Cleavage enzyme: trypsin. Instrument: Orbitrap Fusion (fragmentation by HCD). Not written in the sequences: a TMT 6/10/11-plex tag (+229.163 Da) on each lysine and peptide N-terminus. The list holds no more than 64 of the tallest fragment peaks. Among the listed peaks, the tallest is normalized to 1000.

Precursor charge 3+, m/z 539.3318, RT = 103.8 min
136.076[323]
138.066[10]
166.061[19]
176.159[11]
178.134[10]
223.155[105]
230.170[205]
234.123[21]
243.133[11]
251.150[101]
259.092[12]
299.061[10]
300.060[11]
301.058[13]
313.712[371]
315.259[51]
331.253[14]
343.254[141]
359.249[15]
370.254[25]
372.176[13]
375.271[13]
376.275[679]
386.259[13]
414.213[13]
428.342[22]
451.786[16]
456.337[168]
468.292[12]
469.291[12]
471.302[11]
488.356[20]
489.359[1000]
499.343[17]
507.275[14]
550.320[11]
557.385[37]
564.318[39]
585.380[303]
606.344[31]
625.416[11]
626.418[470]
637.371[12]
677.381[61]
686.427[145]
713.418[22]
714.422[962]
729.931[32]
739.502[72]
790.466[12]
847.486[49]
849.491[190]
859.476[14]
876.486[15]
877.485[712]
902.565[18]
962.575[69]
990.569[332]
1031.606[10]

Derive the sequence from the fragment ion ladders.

The precursor m/z of 539.3318 at charge 3+ translates to a neutral mass of 1614.974 Da.

y series from the C-terminal end, starting value H2O + H+ (19.018):
y1 376.275: +357.257 = K(+229.16)
y2 489.359: +113.084 = L/I
y3 626.418: +137.059 = H
y4 739.502: +113.084 = L/I
y5 902.565: +163.063 = Y
y6 1031.606: +129.041 = E
The last y ion falls 584.37 short of MH+, which corresponds to a gap, left open

b series | from N-terminus | start H+ (1.007):
b1 343.254: +342.247 = L/I with the terminal +229.16
b2 456.337: +113.083 = L/I
b3 585.380: +129.043 = E
b4 714.422: +129.042 = E
b5 877.485: +163.063 = Y
b6 990.569: +113.084 = L/I
From the last b ion to the whole peptide (MH+, less water): 607.40 = a gap, left open

Sequence matched: LIEEYLHLK (theoretical mass 1614.975 Da). The ladders do not distinguish L from I.

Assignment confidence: 99%
Assigned peaks: 136.076 -> imm Y, 223.155 -> int LH-CO, 230.170 -> cleaved tag, 243.133 -> int IE, 251.150 -> int LH, 259.092 -> int EE, 313.712 -> y3++, 315.259 -> a1+, 343.254 -> b1+, 359.249 -> y1-NH3+, 370.254 -> y4++, 372.176 -> int IEE, 376.275 -> y1+, 414.213 -> int YLH, 428.342 -> a2+, 451.786 -> y5++, 456.337 -> b2+, 489.359 -> y2+, 557.385 -> a3+, 564.318 -> b7++, 585.380 -> b3+, 626.418 -> y3+, 637.371 -> y8++, 686.427 -> a4+, 714.422 -> b4+, 739.502 -> y4+, 849.491 -> a5+, 859.476 -> b5-H2O+, 877.485 -> b5+, 902.565 -> y5+, 962.575 -> a6+, 990.569 -> b6+, 1031.606 -> y6+